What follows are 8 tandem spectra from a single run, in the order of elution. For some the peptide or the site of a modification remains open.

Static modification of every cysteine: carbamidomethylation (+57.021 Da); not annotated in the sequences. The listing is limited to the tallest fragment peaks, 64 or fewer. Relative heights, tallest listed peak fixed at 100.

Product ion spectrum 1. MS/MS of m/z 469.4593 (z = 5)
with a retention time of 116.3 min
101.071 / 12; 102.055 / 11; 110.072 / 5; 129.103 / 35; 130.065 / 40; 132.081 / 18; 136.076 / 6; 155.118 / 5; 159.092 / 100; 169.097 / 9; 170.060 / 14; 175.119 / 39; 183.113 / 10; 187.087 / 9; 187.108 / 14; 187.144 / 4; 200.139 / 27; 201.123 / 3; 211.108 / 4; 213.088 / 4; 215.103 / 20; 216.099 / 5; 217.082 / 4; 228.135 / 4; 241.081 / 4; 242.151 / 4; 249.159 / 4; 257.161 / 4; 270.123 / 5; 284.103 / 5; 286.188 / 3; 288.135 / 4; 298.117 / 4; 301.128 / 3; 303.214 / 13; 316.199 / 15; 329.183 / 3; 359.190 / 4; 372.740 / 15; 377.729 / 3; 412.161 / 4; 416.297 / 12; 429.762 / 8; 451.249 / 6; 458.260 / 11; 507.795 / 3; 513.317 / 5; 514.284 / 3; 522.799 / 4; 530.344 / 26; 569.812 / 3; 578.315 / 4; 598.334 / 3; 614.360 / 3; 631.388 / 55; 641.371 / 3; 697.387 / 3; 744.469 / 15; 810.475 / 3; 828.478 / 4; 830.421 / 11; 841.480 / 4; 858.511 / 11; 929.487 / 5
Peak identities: 175.119 -> y1 +R; 303.214 -> y2 +K; 416.297 -> y3 +I; 530.344 -> y4 +N; 631.388 -> y5 +T; 316.199 -> y5²⁺; 744.469 -> y6 +L; 372.740 -> y6²⁺; 858.511 -> y7 +N; 429.762 -> y7²⁺; 522.799 -> y8²⁺ +W; 215.103 -> b2 +VD; 830.421 -> b7; 929.487 -> b8 +V; 286.188 -> y2-NH3; 200.139 -> y3-NH3²⁺; 513.317 -> y4-NH3; 257.161 -> y4-NH3²⁺; 614.360 -> y5-NH3; 841.480 -> y7-NH3; 514.284 -> y8-NH3²⁺; 578.315 -> y9-H2O²⁺; 187.108 -> a2; 216.099 -> TN internal; 228.135 -> NL internal; 242.151 -> IQ internal; 301.128 -> WN internal; 329.183 -> NLT internal; 359.190 -> EKT internal; 458.260 -> TKEV internal; 101.071 -> immonium Q; 102.055 -> immonium E; 159.092 -> immonium W
Top candidate: VDEKTKEVIQEWNLTNIKR
Conf.: 0.99
Modifications: none | Monoisotopic mass: 2342.2594 Da

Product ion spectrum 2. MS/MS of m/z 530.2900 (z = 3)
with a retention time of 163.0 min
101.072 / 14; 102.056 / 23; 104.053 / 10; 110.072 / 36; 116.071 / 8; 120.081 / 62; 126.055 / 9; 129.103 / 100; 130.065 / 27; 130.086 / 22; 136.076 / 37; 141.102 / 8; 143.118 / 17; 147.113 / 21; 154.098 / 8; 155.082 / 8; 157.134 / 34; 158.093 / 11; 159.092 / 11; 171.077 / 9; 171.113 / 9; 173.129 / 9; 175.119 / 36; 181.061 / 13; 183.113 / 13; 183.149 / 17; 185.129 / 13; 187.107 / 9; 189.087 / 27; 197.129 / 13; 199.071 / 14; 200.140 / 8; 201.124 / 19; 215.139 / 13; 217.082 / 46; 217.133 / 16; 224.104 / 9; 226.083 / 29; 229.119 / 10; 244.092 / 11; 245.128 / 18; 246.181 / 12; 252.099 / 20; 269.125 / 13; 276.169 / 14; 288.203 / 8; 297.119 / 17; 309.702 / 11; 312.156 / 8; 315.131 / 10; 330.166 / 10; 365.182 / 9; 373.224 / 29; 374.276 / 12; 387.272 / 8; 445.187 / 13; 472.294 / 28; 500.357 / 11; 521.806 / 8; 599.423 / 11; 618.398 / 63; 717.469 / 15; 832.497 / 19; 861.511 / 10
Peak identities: 147.113 -> y1 +K; 246.181 -> y2 +V; 374.276 -> y3 +K; 618.398 -> y5 +PF; 309.702 -> y5²⁺; 717.469 -> y6 +V; 832.497 -> y7 +D; 244.092 -> b2 +EN; 315.131 -> b3 +A; 129.103 -> y1-H2O; 130.086 -> y1-NH3; 226.083 -> b2-H2O; 297.119 -> b3-H2O; 102.056 -> a1; 312.156 -> DVP internal; 330.166 -> LSE internal; 373.224 -> PFK internal; 472.294 -> VPFK internal; 120.081 -> immonium F
Top candidate: ENALSELDVPFKVK
Conf.: 0.75
Other contenders: ENALSQ(+0.98)LDVPFKVK - 0.10

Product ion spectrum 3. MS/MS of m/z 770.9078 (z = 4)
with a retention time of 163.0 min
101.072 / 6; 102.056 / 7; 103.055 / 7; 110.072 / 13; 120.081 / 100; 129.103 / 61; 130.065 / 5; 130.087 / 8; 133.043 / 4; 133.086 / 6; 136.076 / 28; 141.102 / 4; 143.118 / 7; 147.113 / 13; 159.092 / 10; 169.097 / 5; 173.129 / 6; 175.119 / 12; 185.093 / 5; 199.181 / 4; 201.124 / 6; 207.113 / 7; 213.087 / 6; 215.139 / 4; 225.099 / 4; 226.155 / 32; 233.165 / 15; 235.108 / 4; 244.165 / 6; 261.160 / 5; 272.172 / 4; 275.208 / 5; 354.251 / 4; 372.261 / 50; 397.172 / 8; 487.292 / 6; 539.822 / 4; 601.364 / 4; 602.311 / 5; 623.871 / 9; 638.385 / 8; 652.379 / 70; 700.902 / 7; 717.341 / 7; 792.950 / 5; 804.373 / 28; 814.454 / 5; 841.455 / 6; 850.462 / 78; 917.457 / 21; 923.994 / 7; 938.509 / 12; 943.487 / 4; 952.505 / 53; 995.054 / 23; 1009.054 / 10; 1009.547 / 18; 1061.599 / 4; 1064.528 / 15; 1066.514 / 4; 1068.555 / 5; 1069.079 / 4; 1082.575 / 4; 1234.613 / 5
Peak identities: 147.113 -> y1 +K; 275.208 -> y2 +K; 372.261 -> y3 +P; 487.292 -> y4 +D; 602.311 -> y5 +D; 717.341 -> y6 +D; 804.373 -> y7 +S; 917.457 -> y8 +L; 1064.528 -> y9 +F; 539.822 -> b9²⁺; 623.871 -> b11²⁺ +PA; 652.379 -> b12²⁺ +G; 700.902 -> b13²⁺ +P; 792.950 -> b15²⁺ +PS; 850.462 -> b16²⁺ +D; 923.994 -> b17²⁺ +F; 952.505 -> b18²⁺ +G; 1009.054 -> b19²⁺ +L; 1082.575 -> b20²⁺ +F; 129.103 -> y1-H2O; 130.087 -> y1-NH3; 354.251 -> y3-H2O; 841.455 -> b16-H2O²⁺; 199.181 -> a2; 141.102 -> AP-CO internal; 169.097 -> AP internal; 173.129 -> LS-CO internal; 185.093 -> PS internal; 201.124 -> LS internal; 213.087 -> DP internal; 226.155 -> PK internal; 233.165 -> LF-CO internal; 261.160 -> LF internal; 397.172 -> PPSD internal; 102.056 -> immonium E; 120.081 -> immonium F; 1009.547 -> b19²⁺ M+1
Top candidate: IIRERIPEAPAGPPSDFGLFLSDDDPKK
Conf.: 0.99
Modifications: none | Monoisotopic mass: 3079.5978 Da

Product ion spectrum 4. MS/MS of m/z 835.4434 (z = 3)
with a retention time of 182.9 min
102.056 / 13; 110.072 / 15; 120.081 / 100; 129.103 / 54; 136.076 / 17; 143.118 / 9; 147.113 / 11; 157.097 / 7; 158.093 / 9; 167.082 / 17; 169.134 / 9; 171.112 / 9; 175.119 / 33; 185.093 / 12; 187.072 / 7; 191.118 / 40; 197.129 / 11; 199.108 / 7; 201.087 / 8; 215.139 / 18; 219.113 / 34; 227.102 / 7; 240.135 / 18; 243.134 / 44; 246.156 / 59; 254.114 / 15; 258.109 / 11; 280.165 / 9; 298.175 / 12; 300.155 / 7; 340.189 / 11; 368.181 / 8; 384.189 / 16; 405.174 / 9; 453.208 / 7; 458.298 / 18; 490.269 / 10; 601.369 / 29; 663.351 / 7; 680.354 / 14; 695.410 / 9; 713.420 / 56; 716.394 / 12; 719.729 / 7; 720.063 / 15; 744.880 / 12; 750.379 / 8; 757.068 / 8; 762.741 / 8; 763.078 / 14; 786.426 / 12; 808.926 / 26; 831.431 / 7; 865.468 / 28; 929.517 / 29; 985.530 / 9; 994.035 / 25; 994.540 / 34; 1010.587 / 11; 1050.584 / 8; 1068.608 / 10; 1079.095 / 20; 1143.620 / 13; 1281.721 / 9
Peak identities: 175.119 -> y1 +R; 246.156 -> y2 +A; 601.369 -> y5 +LLE; 716.394 -> y6 +D; 831.431 -> y7 +D; 680.354 -> y11²⁺; 744.880 -> y12²⁺ +E; 808.926 -> y13²⁺ +K; 865.468 -> y14²⁺ +L; 929.517 -> y15²⁺ +K; 994.035 -> y16²⁺ +E; 1050.584 -> y17²⁺ +L; 1079.095 -> y18²⁺ +G; 719.729 -> y18³⁺; 1143.620 -> y19²⁺ +E; 762.741 -> y19³⁺; 786.426 -> y20³⁺ +A; 219.113 -> b2 +FA; 405.174 -> b4 +EG; 158.093 -> y1-NH3; 985.530 -> y16-NH3²⁺; 191.118 -> a2; 143.118 -> GL-CO internal; 171.112 -> GL internal; 187.072 -> EG internal; 201.087 -> AE internal; 215.139 -> LE-CO internal; 243.134 -> LE internal; 258.109 -> AEG internal; 300.155 -> EGL internal; 102.056 -> immonium E; 120.081 -> immonium F; 720.063 -> y18³⁺ M+1; 763.078 -> y19³⁺ M+1; 994.540 -> y16²⁺ M+1
Top candidate: FAEGLEKLKECVLRDDLLEAR
Conf.: 0.99
Modifications: only the fixed ones | Monoisotopic mass: 2503.3105 Da

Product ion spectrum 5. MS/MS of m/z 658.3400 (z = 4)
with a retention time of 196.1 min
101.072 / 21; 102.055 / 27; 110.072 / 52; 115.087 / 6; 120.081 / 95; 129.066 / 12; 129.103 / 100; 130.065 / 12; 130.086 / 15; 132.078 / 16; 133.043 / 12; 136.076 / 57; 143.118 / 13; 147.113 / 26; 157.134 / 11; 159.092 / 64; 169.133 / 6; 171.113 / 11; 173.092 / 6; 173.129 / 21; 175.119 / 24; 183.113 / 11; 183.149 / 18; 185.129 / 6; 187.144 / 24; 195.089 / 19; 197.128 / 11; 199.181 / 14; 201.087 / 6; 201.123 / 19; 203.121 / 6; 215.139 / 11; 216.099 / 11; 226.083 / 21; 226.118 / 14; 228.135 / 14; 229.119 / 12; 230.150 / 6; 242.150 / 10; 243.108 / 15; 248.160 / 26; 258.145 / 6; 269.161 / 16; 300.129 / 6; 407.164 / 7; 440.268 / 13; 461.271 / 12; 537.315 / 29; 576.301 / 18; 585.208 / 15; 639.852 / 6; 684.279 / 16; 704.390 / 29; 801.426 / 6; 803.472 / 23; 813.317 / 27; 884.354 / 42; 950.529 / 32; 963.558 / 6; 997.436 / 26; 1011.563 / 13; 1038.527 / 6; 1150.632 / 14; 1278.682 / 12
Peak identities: 147.113 -> y1 +K; 248.160 -> y2 +T; 461.271 -> y4 +NV; 576.301 -> y5 +D; 704.390 -> y6 +K; 803.472 -> y7 +V; 950.529 -> y8 +F; 1150.632 -> y10 +SI; 1278.682 -> y12 +GA; 639.852 -> y12²⁺; 195.089 -> b2 +GH; 585.208 -> b5 +TEC; 684.279 -> b6 +V; 813.317 -> b7 +E; 407.164 -> b7²⁺; 884.354 -> b8 +A; 997.436 -> b9 +L; 129.103 -> y1-H2O; 130.086 -> y1-NH3; 230.150 -> y2-H2O; 129.066 -> GA internal; 157.134 -> AL-CO internal; 173.092 -> EA-CO internal; 173.129 -> SI-CO internal; 183.113 -> SI-H2O internal; 185.129 -> AL internal; 201.087 -> EA internal; 201.123 -> SI internal; 216.099 -> GAS internal; 228.135 -> IN internal; 229.119 -> VE internal; 243.108 -> NQ internal; 300.129 -> NQG internal; 101.072 -> immonium Q; 102.055 -> immonium E; 110.072 -> immonium H; 120.081 -> immonium F; 133.043 -> immonium C(cam)
Top candidate: GHTECVEALINQGASIFVKDNVTK
Conf.: 0.99
Modifications: only the fixed ones | Monoisotopic mass: 2629.3170 Da

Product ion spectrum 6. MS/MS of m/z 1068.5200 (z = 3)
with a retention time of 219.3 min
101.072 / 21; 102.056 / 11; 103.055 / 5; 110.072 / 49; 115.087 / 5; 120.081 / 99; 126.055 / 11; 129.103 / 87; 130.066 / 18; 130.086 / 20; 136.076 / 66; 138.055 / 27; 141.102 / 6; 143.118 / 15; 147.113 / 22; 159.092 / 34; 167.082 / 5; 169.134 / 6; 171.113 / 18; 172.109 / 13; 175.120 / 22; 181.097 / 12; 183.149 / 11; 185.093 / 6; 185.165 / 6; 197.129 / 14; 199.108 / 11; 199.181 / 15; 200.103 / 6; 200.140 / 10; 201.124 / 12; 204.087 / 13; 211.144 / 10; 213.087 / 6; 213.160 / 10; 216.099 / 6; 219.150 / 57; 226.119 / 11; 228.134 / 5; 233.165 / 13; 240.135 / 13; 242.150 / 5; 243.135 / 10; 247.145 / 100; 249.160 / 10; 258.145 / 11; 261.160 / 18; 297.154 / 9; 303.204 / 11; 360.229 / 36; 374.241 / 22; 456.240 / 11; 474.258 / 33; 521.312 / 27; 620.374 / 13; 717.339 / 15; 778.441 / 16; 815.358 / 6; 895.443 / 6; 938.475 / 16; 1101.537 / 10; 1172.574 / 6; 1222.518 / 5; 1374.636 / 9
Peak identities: 147.113 -> y1 +K; 303.204 -> y3 +GV; 374.241 -> y4 +A; 521.312 -> y5 +F; 261.160 -> y5²⁺; 620.374 -> y6 +V; 778.441 -> y8 +SA; 938.475 -> y9 +C; 1101.537 -> y10 +Y; 1172.574 -> y11 +A; 1374.636 -> y13 +SD; 247.145 -> b2 +VF; 360.229 -> b3 +I; 129.103 -> y1-H2O; 130.086 -> y1-NH3; 219.150 -> a2; 143.118 -> AV-CO internal; 171.113 -> AV internal; 181.097 -> TP-H2O internal; 185.093 -> PD-CO internal; 199.108 -> TP internal; 201.124 -> IS internal; 213.087 -> PD internal; 228.134 -> AGV internal; 240.135 -> SAV-H2O internal; 258.145 -> SAV internal; 102.056 -> immonium E; 110.072 -> immonium H; 120.081 -> immonium F; 136.076 -> immonium Y
Top candidate: VFILYAENVHTPDTDISDAYCSAVFAGVK as its M+1 isotope
Conf.: 0.90
Modifications: only the fixed ones | Monoisotopic mass: 3201.5329 Da

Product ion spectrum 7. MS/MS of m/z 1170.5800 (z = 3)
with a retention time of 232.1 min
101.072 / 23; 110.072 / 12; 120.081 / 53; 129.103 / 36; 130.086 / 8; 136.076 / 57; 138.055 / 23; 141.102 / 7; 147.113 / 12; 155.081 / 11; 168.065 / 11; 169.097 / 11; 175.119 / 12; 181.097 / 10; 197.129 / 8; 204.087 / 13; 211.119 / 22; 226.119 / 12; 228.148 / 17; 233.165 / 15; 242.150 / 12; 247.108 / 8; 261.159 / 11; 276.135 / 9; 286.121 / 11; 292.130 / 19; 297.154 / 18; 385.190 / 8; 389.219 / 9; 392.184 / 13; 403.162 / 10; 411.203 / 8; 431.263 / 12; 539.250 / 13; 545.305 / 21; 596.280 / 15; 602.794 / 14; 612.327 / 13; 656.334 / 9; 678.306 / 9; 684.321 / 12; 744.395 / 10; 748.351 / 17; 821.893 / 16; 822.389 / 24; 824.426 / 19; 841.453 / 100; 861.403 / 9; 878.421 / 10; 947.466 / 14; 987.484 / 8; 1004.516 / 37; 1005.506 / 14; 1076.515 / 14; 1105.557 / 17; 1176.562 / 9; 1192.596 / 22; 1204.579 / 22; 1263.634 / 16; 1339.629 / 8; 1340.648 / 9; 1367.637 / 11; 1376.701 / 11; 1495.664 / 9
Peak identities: 147.113 -> y1 +K; 431.263 -> y4 +GQV; 545.305 -> y5 +N; 744.395 -> y7 +AQ; 841.453 -> y8 +P; 1004.516 -> y9 +Y; 1105.557 -> y10 +T; 1192.596 -> y11 +S; 1263.634 -> y12 +A; 1376.701 -> y13 +I; 228.148 -> b2 +AR; 612.327 -> b6; 947.466 -> b9 +STF; 1076.515 -> b10 +E; 1204.579 -> b11 +Q; 602.794 -> b11²⁺; 1367.637 -> b12 +Y; 684.321 -> b12²⁺; 748.351 -> b13²⁺ +Q; 821.893 -> b14²⁺ +F; 878.421 -> b15²⁺ +L; 129.103 -> y1-H2O; 130.086 -> y1-NH3; 656.334 -> y6-NH3; 824.426 -> y8-NH3; 987.484 -> y9-NH3; 211.119 -> b2-NH3; 141.102 -> PA-CO internal; 155.081 -> PG internal; 169.097 -> PA internal; 233.165 -> FL-CO internal; 261.159 -> FL internal; 276.135 -> QF internal; 286.121 -> PGM internal; 292.130 -> QY internal; 297.154 -> PAQ internal; 385.190 -> PGMV internal; 389.219 -> QFL internal; 392.184 -> LYD internal; 539.250 -> FLYD internal; 596.280 -> PAQNGQ internal; 101.072 -> immonium Q; 120.081 -> immonium F; 136.076 -> immonium Y; 822.389 -> b14²⁺ M+1
Top candidate: ARPGMVSTFEQYQFLYDVIASTYPAQNGQVK as its M+1 isotope
Conf.: 0.90
Modifications: none | Monoisotopic mass: 3507.7133 Da

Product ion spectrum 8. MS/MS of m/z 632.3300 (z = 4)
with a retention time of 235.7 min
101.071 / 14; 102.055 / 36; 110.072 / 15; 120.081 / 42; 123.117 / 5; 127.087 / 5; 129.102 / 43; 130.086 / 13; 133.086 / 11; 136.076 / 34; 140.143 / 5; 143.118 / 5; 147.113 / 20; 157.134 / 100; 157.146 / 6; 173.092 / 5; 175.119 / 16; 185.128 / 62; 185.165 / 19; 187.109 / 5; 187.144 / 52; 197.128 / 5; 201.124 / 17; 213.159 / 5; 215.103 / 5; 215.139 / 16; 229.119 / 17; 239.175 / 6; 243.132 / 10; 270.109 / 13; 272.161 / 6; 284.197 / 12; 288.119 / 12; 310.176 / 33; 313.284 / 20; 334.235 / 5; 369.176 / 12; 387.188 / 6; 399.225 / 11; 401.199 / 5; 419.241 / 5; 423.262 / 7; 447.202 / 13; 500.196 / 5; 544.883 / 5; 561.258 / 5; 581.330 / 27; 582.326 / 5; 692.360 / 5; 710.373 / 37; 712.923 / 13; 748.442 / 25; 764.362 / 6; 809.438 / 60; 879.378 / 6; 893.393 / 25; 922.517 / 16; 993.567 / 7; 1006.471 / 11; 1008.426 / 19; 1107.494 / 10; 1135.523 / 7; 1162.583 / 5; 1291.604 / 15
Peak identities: 147.113 -> y1 +K; 310.176 -> y2 +Y; 423.262 -> y3 +L; 581.330 -> y5 +SA; 710.373 -> y6 +E; 809.438 -> y7 +V; 922.517 -> y8 +I; 993.567 -> y9 +A; 185.128 -> b2 +AL; 284.197 -> b3 +V; 399.225 -> b4 +D; 1162.583 -> b11; 1291.604 -> b12 +E; 129.102 -> y1-H2O; 130.086 -> y1-NH3; 692.360 -> y6-H2O; 157.134 -> a2; 185.165 -> LV-CO internal; 187.109 -> VD-CO internal; 201.124 -> VE-CO internal; 213.159 -> LV internal; 215.103 -> VD internal; 215.139 -> EL-CO internal; 229.119 -> VE internal; 243.132 -> EL internal; 270.109 -> ESA-H2O internal; 272.161 -> SAL internal; 288.119 -> ESA internal; 387.188 -> VESA internal; 419.241 -> PALH internal; 102.055 -> immonium E; 110.072 -> immonium H; 136.076 -> immonium Y
Top candidate: ALVDPALHSEEELEAIVESALYK
Conf.: 0.99
Modifications: none | Monoisotopic mass: 2525.2901 Da

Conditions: Sample species: Homo sapiens. Sample conditions: material: peripheral blood mononuclear cells; treatment: inflammatory stimulation; extract: cytoplasmic protein fraction; method: Q Exactive, shotgun LC-MS/MS. Proteins were proteolysed with trypsin. Fragmentation was done with HCD.